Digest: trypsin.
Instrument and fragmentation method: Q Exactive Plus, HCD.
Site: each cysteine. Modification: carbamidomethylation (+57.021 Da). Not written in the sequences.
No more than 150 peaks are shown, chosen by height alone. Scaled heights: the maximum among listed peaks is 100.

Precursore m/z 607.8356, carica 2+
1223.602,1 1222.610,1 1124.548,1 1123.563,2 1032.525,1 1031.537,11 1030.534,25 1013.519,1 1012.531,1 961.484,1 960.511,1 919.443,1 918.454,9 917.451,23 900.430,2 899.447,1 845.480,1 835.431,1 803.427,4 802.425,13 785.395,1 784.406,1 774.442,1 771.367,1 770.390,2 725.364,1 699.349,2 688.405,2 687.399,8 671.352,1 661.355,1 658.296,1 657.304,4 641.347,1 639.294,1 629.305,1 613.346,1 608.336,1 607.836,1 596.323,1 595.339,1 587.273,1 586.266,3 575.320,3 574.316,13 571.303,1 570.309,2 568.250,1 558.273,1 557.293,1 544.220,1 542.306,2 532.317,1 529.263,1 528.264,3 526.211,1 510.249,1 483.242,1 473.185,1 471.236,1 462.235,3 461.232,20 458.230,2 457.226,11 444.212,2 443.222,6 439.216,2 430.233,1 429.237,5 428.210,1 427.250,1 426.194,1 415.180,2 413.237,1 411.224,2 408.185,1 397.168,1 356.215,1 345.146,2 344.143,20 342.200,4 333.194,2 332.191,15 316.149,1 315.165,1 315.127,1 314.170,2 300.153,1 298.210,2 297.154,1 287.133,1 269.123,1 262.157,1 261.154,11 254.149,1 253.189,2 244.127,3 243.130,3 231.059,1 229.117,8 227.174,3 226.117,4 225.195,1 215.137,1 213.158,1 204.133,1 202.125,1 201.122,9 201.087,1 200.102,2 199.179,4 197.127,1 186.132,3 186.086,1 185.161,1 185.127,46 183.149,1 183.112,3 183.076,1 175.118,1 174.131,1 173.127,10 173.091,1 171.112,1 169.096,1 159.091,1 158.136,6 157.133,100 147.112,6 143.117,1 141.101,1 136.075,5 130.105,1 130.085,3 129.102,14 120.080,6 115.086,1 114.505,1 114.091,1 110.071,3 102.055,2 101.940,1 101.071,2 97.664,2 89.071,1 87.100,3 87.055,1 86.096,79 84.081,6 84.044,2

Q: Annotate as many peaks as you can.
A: 147.112 [y_1 +K] | 261.154 [y_2 +N] | 332.191 [y_3 +A] | 461.232 [y_4 +E] | 574.316 [y_5 +I] | 687.399 [y_6 +L] | 802.425 [y_7 +D] | 917.451 [y_8 +D] | 1030.534 [y_9 +L] | 185.127 [b_2 +AI] | 298.210 [b_3 +L] | 413.237 [b_4 +D] | 528.264 [b_5 +D] | 641.347 [b_6 +L] | 129.102 [y_1-H2O] | 130.085 [y_1-NH3] | 244.127 [y_2-NH3] | 315.165 [y_3-NH3] | 443.222 [y_4-H2O] | 557.293 [y_5-NH3] | 785.395 [y_7-NH3] | 899.447 [y_8-H2O] | 900.430 [y_8-NH3] | 1012.531 [y_9-H2O] | 510.249 [b_5-H2O] | 157.133 [a_2] | 173.091 [EA-CO internal] | 183.076 [EA-H2O internal] | 186.086 [AN internal] | 199.179 [IL-CO internal] | 201.087 [EA internal] | 201.122 [LD-CO internal] | 227.174 [IL internal] | 229.117 [LD internal] | 231.059 [DD internal] | 314.170 [IEA internal] | 315.127 [EAN internal] | 342.200 [ILD internal] | 344.143 [LDD internal] | 356.215 [LIE internal] | 427.250 [LIEA internal] | 428.210 [IEAN internal] | 457.226 [ILDD internal] | 84.044 [imm(E-H2O)] | 84.081 [imm(K-NH3)] | 86.096 [imm(L/I)] | 87.055 [imm(N)] | 102.055 [imm(E)] | 87.100 [imm(L/I) 13C] | 130.105 [y_1-H2O 13C] | 158.136 [a_2 13C] | 186.132 [b_2 13C] | 202.125 [LD-CO internal 13C] | 262.157 [y_2 13C] | 333.194 [y_3 13C] | 345.146 [LDD internal 13C] | 458.230 [ILDD internal 13C] | 462.235 [y_4 13C] | 529.263 [b_5 13C] | 575.320 [y_5 13C] | 688.405 [y_6 13C] | 803.427 [y_7 13C] | 918.454 [y_8 13C] | 1031.537 [y_9 13C]

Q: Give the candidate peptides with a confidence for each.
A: AILDDLIEANK
Posterior probability: 99%